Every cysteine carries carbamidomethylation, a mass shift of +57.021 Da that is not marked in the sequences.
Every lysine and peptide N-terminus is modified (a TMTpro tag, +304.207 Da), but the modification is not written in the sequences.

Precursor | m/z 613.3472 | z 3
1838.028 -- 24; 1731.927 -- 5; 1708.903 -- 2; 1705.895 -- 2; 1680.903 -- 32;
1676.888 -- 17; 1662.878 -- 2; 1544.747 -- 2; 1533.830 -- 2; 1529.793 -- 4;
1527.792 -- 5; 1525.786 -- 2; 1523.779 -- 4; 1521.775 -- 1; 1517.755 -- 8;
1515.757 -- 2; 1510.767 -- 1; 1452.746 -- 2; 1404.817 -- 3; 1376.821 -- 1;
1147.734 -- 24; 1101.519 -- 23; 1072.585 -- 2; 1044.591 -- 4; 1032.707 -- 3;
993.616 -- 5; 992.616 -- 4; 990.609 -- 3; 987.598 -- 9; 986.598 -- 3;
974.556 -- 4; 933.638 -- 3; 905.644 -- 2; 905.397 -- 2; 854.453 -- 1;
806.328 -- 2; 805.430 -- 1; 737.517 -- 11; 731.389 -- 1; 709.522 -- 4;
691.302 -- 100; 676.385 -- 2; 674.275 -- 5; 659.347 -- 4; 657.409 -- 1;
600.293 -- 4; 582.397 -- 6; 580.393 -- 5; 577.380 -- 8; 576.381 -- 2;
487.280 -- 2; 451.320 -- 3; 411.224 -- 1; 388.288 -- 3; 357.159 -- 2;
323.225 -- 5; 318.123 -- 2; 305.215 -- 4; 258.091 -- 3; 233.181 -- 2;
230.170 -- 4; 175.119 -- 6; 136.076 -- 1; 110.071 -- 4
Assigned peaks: 175.119 is y1 +R | 691.302 is y5 | 806.328 is y6 +D | 905.397 is y7 +V | 1101.519 is y9 +PV | 737.517 is b1 +K | 933.638 is b3 +PV | 1032.707 is b4 +V | 1147.734 is b5 +D | 1404.817 is b7 +PC | 318.123 is y2-NH3 | 674.275 is y5-NH3 | 709.522 is a1 | 905.644 is a3 | 1376.821 is a7 | 1838.028 is p | 258.091 is int(PC) | 357.159 is int(PCV) | 411.224 is int(PVVD) | 305.215 is whole tag
Shortlist: {"KPVVDPCVCR": "99%"}
PTMs: only the fixed ones
Calculated mass: 1837.0199 Da
Precursor error: -0.1 ppm
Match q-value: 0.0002
From protein: Nuclear transcription factor, X-box binding 1 (Nfx1, A0ABK0M1C8)
Protein's organism: Rattus norvegicus

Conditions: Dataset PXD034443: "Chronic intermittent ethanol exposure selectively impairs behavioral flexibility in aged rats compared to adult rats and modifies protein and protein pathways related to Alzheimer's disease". Sampled organism(s): Rattus norvegicus. Sample conditions: material: hippocampus; time: young adult (8 weeks old at start); tmt mix: ethanol gavage and water gavage rats; fraction: 11. The peptides come from proteins digested with trypsin. Instrument used: Q Exactive HF.